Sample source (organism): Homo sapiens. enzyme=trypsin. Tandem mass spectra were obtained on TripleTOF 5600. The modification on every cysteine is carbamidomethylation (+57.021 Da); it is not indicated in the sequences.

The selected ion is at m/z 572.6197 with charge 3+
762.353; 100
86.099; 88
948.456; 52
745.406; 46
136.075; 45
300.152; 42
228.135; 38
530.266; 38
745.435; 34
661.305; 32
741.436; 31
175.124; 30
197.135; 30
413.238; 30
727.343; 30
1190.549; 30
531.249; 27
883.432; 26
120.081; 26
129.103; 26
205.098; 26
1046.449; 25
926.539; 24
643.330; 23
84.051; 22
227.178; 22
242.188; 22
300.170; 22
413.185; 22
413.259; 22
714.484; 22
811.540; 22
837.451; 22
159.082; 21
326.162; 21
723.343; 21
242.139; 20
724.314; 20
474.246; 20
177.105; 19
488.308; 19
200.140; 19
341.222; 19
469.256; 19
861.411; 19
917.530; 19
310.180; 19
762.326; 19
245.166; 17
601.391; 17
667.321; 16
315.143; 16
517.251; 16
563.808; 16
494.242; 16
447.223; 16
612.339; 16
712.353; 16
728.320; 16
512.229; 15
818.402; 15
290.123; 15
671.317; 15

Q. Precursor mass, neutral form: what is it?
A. M = (m/z − 1.00728) × 3 = 1714.837 Da.

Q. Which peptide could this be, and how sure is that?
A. GEILIGGQSVTMGYYK [near certain]

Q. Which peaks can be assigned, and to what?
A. 310.18 (y2); 530.27 (y4); 661.31 (y5); 762.35 (y6); 861.41 (y7); 948.46 (y8); 1190.55 (y11); 300.15 (b3); 413.24 (b4); 129.10 (y1-H2O); 837.45 (b9-H2O); 228.14 (int IGG); 341.22 (int LIGG); 86.10 (imm(L/I)); 136.08 (imm(Y))

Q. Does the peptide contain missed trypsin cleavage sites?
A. None were missed.

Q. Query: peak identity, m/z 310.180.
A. The signal at m/z 310.180 is annotated y2: the last 2 residues (YK), charge 1+.

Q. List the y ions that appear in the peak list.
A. y2, y4, y5, y6, y7, y8 and y11.